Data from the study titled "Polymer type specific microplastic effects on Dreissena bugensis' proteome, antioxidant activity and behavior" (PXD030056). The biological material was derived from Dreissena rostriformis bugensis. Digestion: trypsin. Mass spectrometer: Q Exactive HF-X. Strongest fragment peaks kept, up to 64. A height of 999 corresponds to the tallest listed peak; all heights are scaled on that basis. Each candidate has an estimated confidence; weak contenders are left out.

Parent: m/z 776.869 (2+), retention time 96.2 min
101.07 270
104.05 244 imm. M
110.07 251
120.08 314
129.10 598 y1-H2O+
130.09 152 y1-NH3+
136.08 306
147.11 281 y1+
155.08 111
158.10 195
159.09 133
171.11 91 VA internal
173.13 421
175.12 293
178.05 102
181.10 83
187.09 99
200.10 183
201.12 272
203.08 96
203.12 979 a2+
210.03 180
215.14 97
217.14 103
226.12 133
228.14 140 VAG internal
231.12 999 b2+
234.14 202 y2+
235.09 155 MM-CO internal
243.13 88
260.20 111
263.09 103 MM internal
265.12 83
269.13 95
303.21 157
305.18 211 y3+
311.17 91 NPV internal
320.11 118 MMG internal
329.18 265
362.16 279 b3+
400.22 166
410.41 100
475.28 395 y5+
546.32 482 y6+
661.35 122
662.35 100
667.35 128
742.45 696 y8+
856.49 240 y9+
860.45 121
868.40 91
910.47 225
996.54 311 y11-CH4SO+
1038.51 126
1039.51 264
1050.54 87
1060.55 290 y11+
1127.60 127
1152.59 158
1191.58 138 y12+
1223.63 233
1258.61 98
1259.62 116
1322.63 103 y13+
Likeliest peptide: MVMMGM(+15.99)NPVAGLASK [high, 99%]
Mods: oxidation on M6 | Bonds covered: 10 of 14 | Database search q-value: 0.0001 | Order not shown by the fragments: M1-V2, G5-M6, P8-V9, G11-L12
Apparently also in the isolation window: TVQAIETFDASQLK (2+), giving 201.12 (b2+), 260.20 (y2+), 329.18 (b3+), 400.22 (b4+), 661.35 (y6+), 1038.51 (y9+)